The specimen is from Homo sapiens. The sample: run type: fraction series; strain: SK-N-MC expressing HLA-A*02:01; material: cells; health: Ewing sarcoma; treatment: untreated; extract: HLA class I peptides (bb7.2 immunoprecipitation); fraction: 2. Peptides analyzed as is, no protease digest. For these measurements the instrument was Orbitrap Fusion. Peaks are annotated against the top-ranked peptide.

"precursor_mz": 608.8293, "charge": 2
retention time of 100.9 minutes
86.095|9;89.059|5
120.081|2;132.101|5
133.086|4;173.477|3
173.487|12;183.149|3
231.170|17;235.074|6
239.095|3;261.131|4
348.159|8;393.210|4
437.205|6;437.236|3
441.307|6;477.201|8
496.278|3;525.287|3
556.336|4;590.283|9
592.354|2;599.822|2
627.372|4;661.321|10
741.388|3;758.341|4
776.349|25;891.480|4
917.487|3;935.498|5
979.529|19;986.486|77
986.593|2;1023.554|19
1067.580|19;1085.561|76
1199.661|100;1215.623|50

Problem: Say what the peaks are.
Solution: 86.10 [imm L/I] | 132.10 [y1] | 231.17 [y2] | 235.07 [b2] | 348.16 [b3] | 441.31 [y4] | 477.20 [b4] | 556.34 [y5] | 590.28 [b5] | 599.82 [prec-H2O++] | 627.37 [y6] | 661.32 [b6] | 758.34 [b7-H2O] | 776.35 [b7] | 986.49 [b9] | 1085.56 [b10]

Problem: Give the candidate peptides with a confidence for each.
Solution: SM(ox)LEIADPIVL
Confidence: firm

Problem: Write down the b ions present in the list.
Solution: b2, b3, b4, b5, b6, b7, b9 and b10.